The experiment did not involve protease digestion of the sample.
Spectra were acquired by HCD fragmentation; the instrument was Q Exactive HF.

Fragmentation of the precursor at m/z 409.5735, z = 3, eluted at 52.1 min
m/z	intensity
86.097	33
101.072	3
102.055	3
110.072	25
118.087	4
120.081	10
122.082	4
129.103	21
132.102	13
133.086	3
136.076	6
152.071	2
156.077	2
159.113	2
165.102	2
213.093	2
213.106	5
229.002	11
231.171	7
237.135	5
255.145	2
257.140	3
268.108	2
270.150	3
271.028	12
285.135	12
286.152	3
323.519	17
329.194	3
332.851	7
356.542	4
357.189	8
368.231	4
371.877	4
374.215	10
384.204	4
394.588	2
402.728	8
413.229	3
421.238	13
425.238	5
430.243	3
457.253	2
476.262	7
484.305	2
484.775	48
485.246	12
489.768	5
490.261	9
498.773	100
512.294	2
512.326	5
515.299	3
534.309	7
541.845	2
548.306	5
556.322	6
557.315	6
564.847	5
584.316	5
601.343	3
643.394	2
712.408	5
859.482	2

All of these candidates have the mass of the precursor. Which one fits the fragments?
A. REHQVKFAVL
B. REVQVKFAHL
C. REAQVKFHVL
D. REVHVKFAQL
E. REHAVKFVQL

Selected: C, REAQVKFHVL. Count the b and y ions that match: 5 for A, 4 for B, 14 for C, 3 for D and 3 for E.

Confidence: 99%
Peaks accounted for: 86.097 Imm-L/I; 101.072 Imm-Q; 102.055 Imm-E; 110.072 Imm-H; 120.081 Imm-F; 132.102 y1; 231.171 y2; 237.135 int HV; 257.140 int FH-CO; 285.135 int FH; 286.152 b2; 329.194 a3; 357.189 b3; 368.231 y3; 384.204 int FHV; 413.229 int KFH; 421.238 b7-H2O^2+; 430.243 b7^2+; 457.253 a4; 485.246 b4; 489.768 b8-H2O^2+; 490.261 b8-NH3^2+; 498.773 b8^2+; 515.299 y4; 548.306 b9^2+; 556.322 a5; 584.316 b5; 643.394 y5; 712.408 b6; 859.482 b7